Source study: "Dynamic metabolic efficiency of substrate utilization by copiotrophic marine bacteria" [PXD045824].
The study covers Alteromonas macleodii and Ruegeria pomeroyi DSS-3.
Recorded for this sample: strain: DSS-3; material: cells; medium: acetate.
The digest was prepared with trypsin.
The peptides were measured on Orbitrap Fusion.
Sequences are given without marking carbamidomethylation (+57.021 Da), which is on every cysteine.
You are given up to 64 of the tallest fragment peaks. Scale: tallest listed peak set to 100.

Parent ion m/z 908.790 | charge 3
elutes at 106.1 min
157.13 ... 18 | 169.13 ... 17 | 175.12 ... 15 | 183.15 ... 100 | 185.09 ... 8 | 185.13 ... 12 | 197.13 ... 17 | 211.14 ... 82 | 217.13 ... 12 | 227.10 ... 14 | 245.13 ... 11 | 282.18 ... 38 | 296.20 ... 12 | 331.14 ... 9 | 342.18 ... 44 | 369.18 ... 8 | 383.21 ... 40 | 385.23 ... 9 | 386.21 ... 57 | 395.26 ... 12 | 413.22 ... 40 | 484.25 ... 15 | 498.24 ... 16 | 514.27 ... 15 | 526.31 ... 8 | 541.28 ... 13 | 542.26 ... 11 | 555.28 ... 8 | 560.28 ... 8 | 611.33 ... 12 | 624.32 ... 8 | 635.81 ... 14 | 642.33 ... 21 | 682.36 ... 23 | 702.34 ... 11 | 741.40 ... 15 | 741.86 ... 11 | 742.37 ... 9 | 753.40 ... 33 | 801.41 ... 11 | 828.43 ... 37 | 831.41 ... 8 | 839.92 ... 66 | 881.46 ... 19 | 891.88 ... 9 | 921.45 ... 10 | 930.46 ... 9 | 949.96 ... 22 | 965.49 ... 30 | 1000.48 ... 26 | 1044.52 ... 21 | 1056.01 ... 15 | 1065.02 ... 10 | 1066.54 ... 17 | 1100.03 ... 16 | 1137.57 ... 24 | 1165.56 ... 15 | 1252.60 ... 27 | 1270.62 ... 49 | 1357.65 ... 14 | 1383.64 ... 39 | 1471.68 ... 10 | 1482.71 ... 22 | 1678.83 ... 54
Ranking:
1. ALPIMAQTGYPVVMDATHSVQQPGGR - 0.99
Modifications: none | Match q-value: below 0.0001 | Source protein: 2-dehydro-3-deoxyphosphooctonate aldolase (kdsA, Q5LUV5) | Precursor neutral mass: 2723.348 Da
Peak assignments:
a2 157.13
internal PV-CO 169.13
y1 175.12
internal LP-CO 183.15
b2 185.13
internal PV 197.13
internal LP 211.14
b3 282.18
internal PVV 296.20
internal MAQ 331.14
internal PIM 342.18
y4-NH3 369.18
y4 386.21
b4 395.26
internal PIMA 413.22
y5 514.27
b5 526.31
internal PIMAQ 541.28
internal PVVMD 542.26
y6 642.33
y7 741.40
y14++ 741.86
y8 828.43
y16-NH3++ 831.41
y16++ 839.92
y17++ 921.45
y18++ 949.96
y9 965.49
y19++ 1000.48
y20-NH3++ 1056.01
y10 1066.54
y21++ 1100.03
y11 1137.57
y22++ 1165.56
y12 1252.60
y24++ 1270.62
y13 1383.64
y14 1482.71
y16 1678.83
Looks chimeric with: FPSVEAAVECYNSPEYQAALDHAR (3+), giving b2 245.13, y3 383.21, y4 498.24, y5 611.33, y6 682.36, b7 702.34, y7 753.40, b8 801.41, y8 881.46, b9 930.46, y9 1044.52, y12 1357.65, y13 1471.68